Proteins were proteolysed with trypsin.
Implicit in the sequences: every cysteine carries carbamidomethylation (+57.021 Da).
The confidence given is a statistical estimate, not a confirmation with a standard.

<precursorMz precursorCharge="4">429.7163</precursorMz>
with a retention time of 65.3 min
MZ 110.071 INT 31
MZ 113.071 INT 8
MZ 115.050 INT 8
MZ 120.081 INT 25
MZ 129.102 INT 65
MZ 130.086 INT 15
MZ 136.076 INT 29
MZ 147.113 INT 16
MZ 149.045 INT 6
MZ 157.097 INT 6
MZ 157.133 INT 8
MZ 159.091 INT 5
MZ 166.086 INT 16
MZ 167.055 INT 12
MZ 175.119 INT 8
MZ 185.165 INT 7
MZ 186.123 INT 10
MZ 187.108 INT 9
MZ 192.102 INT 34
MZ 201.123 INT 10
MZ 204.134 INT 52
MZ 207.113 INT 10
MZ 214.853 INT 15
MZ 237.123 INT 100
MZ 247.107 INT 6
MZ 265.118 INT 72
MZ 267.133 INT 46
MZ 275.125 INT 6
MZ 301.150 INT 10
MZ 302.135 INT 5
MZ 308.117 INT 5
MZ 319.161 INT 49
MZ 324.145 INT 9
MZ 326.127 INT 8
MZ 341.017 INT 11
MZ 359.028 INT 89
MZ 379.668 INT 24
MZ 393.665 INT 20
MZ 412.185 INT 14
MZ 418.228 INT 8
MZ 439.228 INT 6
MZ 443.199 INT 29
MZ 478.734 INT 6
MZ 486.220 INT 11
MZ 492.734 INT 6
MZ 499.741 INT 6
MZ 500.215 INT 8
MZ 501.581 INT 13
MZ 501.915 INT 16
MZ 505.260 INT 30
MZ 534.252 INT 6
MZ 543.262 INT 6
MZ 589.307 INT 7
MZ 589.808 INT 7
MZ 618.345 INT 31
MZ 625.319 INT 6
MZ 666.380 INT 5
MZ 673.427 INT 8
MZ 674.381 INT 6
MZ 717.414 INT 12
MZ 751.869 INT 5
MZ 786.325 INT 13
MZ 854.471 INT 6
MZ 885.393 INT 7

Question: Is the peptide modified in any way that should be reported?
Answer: Yes, report deamidation on N14.

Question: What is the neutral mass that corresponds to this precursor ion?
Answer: Mass (neutral) 1714.836 Da, computed as (m/z − 1.00728) × 4.

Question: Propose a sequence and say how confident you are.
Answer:
#1 GGVGMHHWHVISVN[Deamidated]GK - 99%

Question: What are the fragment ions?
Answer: imm(H) at 110.071 | b2 at 115.050 | y1-H2O at 129.102 | y1-NH3 at 130.086 | y1 at 147.113 | imm(W) at 159.091 | a3 at 186.123 | y2-NH3 at 187.108 | y2 at 204.134 | y3-H2O at 301.150 | y3-NH3 at 302.135 | y3 at 319.161 | internal GMH at 326.127 | y4 at 418.228 | b9++ at 500.215 | y13+++ at 501.581 | y13+++ iso1 at 501.915 | y5 at 505.260 | y10++ at 589.307 | y10++ iso1 at 589.808 | y6 at 618.345 | y7 at 717.414 | y13++ at 751.869 | y8 at 854.471

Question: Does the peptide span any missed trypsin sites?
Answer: No missed sites.